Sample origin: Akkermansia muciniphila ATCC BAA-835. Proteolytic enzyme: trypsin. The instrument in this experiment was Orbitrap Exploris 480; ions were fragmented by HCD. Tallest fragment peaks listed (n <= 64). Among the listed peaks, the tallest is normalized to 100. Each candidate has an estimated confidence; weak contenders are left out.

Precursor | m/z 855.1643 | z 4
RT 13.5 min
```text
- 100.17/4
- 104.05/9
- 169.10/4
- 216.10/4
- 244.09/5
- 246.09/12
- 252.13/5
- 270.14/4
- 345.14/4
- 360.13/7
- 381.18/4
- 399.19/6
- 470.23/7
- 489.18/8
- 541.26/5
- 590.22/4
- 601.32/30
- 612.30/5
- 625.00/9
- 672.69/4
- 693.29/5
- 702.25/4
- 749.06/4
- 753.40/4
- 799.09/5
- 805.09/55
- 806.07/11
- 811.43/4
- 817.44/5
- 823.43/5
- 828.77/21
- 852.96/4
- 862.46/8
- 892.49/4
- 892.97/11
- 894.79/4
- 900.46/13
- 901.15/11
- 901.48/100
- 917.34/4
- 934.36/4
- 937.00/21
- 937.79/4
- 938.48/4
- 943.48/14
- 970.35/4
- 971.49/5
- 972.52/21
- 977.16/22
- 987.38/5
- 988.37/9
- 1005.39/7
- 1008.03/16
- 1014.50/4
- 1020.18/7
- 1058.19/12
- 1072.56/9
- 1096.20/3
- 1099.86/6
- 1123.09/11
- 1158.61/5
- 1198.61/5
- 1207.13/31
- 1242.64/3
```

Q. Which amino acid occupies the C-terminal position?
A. Arginine, symbol R.

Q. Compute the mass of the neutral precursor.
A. The neutral mass is 3416.628 Da, from (m/z − 1.00728) × 4.

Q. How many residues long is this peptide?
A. Length: 34 residues.

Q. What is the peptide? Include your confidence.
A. MNNETENTAPATEAAAPAQAQQPATGGRGPRGPR
How sure: 0.99

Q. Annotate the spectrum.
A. imm. M at 104.05, internal AP at 169.10, internal NT at 216.10, internal NE at 244.09, b2 at 246.09, internal TAP-H2O at 252.13, internal TAP at 270.14, internal NET at 345.14, b3 at 360.13, internal PATE at 399.19, internal PATEA at 470.23, b4 at 489.18, internal PATEAA at 541.26, b5 at 590.22, y18+++ at 601.32, y19+++ at 625.00, y23+++ at 749.06, y15++ at 753.40, y25+++ at 805.09, y16++ at 817.44, y26+++ at 828.77, y17++ at 852.96, y27+++ at 862.46, y9-NH3 at 892.49, y18-NH3++ at 892.97, y28+++ at 900.46, y18++ at 901.48, b8-NH3 at 917.34, b8 at 934.36, y19++ at 937.00, y29+++ at 943.48, y20++ at 972.52, y30+++ at 977.16, b9-H2O at 987.38, b9-NH3 at 988.37, b9 at 1005.39, y21++ at 1008.03, y31+++ at 1020.18, y32+++ at 1058.19, y22++ at 1072.56, y33+++ at 1096.20, y23++ at 1123.09, y24++ at 1158.61, y25-NH3++ at 1198.61, y25++ at 1207.13, y26++ at 1242.64

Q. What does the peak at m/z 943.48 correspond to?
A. m/z 943.48 is labelled y29+++, which refers to the last 29 residues (ENTAPATEAAAPAQAQQPATGGRGPRGPR), charge 3+.

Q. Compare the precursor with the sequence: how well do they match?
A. Expected m/z 855.1633; deviation +1.2 ppm.